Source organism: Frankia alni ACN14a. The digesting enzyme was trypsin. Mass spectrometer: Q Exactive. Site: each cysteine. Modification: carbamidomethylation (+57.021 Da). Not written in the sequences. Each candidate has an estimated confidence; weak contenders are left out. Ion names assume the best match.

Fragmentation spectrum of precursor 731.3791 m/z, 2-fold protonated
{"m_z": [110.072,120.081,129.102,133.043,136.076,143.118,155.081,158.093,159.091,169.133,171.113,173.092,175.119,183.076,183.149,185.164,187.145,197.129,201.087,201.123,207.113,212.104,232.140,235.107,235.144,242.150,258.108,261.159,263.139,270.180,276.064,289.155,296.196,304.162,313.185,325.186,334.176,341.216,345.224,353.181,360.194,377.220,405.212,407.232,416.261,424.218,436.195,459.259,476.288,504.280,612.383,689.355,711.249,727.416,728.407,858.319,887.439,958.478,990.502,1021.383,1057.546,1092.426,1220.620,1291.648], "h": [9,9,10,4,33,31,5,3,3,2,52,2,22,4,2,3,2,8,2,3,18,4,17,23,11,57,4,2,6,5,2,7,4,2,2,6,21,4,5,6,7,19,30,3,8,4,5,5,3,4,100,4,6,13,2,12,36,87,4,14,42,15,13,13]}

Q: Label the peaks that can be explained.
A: {"175.119": "y(1) +R", "232.140": "y(2) +G", "345.224": "y(3) +L", "416.261": "y(4) +A", "612.383": "y(6) +PV", "727.416": "y(7) +D", "887.439": "y(8) +C", "958.478": "y(9) +A", "1057.546": "y(10) +V", "1220.620": "y(11) +Y", "1291.648": "y(12) +A", "171.113": "b(2) +AV", "242.150": "b(3) +A", "405.212": "b(4) +Y", "504.280": "b(5) +V", "158.093": "y(1)-NH3", "143.118": "a(2)", "377.220": "a(4)", "476.288": "a(5)", "169.133": "int PV-CO", "197.129": "int PV", "207.113": "int AY-CO", "235.107": "int AY", "235.144": "int YV-CO", "263.139": "int YV", "276.064": "int CD", "334.176": "int VAY", "341.216": "int VALG", "133.043": "Imm-C(cam)", "136.076": "Imm-Y"}

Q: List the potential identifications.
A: AVAYVACDPVALGR (0.99)
Likely interfering peptide: EAGLAYFCDCTR (2+, m/z 731.81): b(2) 201.087, b(3) 258.108, y(3) 436.195, y(6) 858.319, y(7) 1021.383, y(8) 1092.426